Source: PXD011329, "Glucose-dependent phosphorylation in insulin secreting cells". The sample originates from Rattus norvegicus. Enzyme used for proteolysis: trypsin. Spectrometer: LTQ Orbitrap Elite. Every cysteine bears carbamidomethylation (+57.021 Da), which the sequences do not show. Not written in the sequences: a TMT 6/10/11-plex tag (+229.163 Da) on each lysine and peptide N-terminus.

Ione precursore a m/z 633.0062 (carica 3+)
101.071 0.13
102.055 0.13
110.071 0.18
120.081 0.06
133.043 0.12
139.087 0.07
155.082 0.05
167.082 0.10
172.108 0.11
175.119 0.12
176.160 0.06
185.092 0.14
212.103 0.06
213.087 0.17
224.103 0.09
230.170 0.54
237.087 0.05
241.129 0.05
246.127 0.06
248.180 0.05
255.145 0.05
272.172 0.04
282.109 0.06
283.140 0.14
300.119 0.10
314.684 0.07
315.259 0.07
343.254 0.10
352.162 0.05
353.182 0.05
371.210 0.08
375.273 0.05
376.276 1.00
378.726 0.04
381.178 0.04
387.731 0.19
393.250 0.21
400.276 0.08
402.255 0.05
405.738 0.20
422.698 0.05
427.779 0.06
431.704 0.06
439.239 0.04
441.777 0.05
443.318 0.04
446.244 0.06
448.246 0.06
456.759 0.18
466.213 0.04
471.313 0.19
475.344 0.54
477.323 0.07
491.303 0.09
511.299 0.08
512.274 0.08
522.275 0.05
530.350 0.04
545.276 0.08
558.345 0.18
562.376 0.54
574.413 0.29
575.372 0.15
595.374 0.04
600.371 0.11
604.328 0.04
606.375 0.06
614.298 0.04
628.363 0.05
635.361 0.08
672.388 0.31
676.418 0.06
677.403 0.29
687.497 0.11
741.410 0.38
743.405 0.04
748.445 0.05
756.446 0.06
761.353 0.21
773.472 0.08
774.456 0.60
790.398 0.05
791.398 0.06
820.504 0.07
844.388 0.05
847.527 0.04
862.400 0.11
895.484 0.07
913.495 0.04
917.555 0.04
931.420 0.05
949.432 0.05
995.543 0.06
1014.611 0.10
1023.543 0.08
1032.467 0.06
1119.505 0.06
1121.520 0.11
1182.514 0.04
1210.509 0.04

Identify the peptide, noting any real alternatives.
AEDSETSTCIVVK
Posterior probability: 99%
Alternatives: n/a

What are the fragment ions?
102.055: imm E, 133.043: imm C(cam), 230.170: whole tag, 376.276: y1, 402.255: a2, 475.344: y2, 545.276: b3, 574.413: y3, 614.298: b4-H2O, 687.497: y4, 761.353: b5, 844.388: b6-H2O, 847.527: y5, 862.400: b6, 931.420: b7-H2O, 949.432: b7, 1032.467: b8-H2O, 1182.514: a9, 1210.509: b9

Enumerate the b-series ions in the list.
b3, b5, b6, b7 and b9.